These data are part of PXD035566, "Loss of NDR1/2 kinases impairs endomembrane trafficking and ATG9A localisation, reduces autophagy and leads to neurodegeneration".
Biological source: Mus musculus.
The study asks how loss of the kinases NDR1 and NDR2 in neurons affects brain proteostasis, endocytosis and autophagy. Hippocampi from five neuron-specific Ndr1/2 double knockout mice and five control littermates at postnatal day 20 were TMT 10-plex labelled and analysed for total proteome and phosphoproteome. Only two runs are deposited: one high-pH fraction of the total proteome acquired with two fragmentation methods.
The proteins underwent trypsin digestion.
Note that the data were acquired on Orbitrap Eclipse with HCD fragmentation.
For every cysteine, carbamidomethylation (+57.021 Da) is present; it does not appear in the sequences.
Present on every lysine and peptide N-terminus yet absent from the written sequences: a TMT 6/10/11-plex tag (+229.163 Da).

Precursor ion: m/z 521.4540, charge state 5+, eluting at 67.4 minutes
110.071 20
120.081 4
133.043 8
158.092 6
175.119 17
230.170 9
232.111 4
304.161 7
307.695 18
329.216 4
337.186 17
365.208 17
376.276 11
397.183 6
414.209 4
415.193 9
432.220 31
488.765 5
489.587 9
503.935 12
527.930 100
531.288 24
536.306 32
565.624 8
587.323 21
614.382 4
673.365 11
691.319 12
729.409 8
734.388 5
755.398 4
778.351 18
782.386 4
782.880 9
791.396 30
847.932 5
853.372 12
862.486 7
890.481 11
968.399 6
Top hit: RIDDGHRLCNDLMSCVQER
Estimated confidence: 0.99
Calculated monoisotopic mass: 2602.2365 Da
Mass error: -1.1 ppm
Share of listed intensity explained: 69%
Cleavages seen: 11 of 18
Protein: Protein kinase C and casein kinase substrate in neurons protein 1 (Pacsin1, Q61644)
Protein's organism: Mus musculus
Measured neutral mass: 2602.234 Da
Order taken from the database: R1-D3, G5-N10
Ion assignments: 175.119: y1, 304.161: y2, 432.220: y3, 531.288: y4, 691.319: y5, 778.351: y6, 614.382: b3, 307.695: b3²⁺, 729.409: b4, 365.208: b4²⁺, 489.587: b10³⁺, 791.396: b11²⁺, 527.930: b11³⁺, 847.932: b12²⁺, 565.624: b12³⁺, 158.092: y1-NH3, 414.209: y3-H2O, 415.193: y3-NH3, 782.386: b11-H2O²⁺, 782.880: b11-NH3²⁺, 110.071: Imm-H, 133.043: Imm-C(cam), 230.170: tag ion
Probable co-eluting peptide: IEDFGVHCK, charge 3, m/z 521.62; its peaks: 376.276: y1, 536.306: y2, 587.323: b3, 673.365: y3, 734.388: b4, 890.481: b6